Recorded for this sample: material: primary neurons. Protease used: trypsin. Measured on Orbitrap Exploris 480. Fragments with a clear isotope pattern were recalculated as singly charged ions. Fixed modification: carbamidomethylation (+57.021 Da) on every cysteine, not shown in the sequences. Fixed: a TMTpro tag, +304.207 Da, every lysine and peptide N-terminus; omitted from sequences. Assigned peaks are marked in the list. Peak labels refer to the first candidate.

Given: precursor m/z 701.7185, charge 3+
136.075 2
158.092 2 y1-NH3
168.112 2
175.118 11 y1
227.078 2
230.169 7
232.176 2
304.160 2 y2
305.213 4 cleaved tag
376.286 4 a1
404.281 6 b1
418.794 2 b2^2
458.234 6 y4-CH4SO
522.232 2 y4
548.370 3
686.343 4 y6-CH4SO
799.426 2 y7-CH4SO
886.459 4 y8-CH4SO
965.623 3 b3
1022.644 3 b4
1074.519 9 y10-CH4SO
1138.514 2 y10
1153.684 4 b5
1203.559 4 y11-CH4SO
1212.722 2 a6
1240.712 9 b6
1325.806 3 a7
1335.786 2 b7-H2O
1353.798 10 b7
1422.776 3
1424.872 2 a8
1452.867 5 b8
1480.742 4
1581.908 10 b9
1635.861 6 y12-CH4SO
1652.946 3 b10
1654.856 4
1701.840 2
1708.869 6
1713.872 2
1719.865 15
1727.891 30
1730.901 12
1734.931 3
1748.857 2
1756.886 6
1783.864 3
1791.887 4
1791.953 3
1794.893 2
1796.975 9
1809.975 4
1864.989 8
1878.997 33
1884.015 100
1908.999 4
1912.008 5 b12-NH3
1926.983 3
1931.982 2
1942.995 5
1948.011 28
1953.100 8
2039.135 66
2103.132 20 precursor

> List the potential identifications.
VKEGMSIVEAM[Oxidation]ER
Confidence: 99%

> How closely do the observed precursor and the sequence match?
Taking 701.7193 as the calculated m/z, the error equals -1.2 ppm.

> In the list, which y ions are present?
y1, y2, y4 and y10.

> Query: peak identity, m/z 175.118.
The identity of the m/z 175.118 peak is y1: the last residue (R), charge 1+.